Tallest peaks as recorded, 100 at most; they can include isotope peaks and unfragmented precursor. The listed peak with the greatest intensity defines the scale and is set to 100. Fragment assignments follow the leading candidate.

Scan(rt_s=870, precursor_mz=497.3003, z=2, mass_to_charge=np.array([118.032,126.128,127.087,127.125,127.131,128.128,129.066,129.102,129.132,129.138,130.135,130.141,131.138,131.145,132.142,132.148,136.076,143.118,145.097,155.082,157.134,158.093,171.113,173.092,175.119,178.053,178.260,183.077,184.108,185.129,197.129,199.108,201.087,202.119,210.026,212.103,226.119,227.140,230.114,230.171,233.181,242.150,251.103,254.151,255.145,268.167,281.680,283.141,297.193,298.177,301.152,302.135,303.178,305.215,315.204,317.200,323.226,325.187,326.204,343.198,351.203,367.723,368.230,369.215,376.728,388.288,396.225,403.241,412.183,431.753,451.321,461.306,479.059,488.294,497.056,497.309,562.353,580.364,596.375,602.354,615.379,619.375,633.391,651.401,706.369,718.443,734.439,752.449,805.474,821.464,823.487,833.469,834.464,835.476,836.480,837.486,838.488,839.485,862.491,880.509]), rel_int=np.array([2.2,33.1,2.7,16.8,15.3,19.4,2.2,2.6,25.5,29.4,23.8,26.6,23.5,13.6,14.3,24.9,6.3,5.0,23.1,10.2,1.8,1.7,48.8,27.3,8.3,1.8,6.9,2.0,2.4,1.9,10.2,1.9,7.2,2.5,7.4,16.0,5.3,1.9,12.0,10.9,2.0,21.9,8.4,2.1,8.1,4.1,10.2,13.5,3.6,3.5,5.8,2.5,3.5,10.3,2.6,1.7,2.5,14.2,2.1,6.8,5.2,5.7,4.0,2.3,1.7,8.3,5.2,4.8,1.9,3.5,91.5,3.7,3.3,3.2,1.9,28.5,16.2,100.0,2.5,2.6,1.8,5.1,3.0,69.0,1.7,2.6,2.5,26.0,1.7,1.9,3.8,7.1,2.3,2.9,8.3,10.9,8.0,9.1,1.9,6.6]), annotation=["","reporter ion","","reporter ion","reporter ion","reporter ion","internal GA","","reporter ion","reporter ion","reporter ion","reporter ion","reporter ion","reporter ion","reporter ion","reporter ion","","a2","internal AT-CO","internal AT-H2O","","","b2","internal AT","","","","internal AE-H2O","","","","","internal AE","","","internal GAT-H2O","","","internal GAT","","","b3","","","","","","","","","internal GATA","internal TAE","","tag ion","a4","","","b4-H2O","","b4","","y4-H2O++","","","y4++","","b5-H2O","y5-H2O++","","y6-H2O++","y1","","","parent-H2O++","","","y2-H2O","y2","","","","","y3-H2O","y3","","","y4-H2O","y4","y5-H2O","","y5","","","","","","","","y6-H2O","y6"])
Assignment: LGATAEK(+304.21)
Conf.: firm, 99%
Modifications: a TMTpro tag on K7
Elemental formula: C37[13C]7H77N9[15N]2O14
Calculated mass: 992.5827 Da
Precursor error: +3.4 ppm
Explained intensity: 75%
Backbone bonds with an ion: 6 of 6
Protein match: Vinculin (Vcl, Q64727)
Residues: 640-646
Species: Mus musculus
Neutral mass: 992.586 Da

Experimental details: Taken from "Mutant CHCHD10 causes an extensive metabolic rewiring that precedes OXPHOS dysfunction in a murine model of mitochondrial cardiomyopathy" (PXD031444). Sampled organism(s): Mus musculus. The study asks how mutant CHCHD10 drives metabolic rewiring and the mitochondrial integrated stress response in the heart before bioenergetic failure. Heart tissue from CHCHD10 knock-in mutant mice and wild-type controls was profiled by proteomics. Recorded for this sample: material: heart. Cleavage enzyme: trypsin. The spectra come from Orbitrap Fusion Lumos, and fragmentation was by HCD.